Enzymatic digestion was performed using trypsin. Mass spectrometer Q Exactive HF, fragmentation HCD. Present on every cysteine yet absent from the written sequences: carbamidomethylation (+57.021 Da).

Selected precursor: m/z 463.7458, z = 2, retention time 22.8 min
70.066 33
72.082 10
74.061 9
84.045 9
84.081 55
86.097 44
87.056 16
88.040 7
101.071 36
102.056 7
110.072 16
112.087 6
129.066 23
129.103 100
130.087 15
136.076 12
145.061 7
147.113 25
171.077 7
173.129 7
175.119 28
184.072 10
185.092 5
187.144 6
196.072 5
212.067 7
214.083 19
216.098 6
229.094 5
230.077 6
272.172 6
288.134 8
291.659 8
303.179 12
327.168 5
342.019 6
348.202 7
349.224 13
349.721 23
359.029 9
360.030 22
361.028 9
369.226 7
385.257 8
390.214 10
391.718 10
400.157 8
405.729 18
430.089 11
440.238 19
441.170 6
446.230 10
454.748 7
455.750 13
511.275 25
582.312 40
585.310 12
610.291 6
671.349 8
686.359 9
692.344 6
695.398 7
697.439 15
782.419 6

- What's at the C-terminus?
  It is arginine (R).

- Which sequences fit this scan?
  GSSLAAHGAR
Match confidence: confident, 99%

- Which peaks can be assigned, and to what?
  y1 175.12; y3 303.18; y4 440.24; y5 511.28; y6 582.31; y6++ 291.66; y7 695.40; y7++ 348.20; y8++ 391.72; b2 145.06; b3-H2O 214.08; b4-H2O 327.17; imm. L/I 86.10; imm. H 110.07; imm. R-NH3 112.09

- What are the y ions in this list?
  y1, y3, y4, y5, y6, y7 and y8.

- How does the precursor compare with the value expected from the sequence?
  The expected m/z is 463.7438, making the error +4.4 ppm.

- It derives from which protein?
  Lysine-specific demethylase PHF2 (PHF2, O75151), residues 822 to 831.

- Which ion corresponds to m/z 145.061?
  You are looking at b2 at m/z 145.061, which corresponds to the first 2 residues (GS), charge 1+.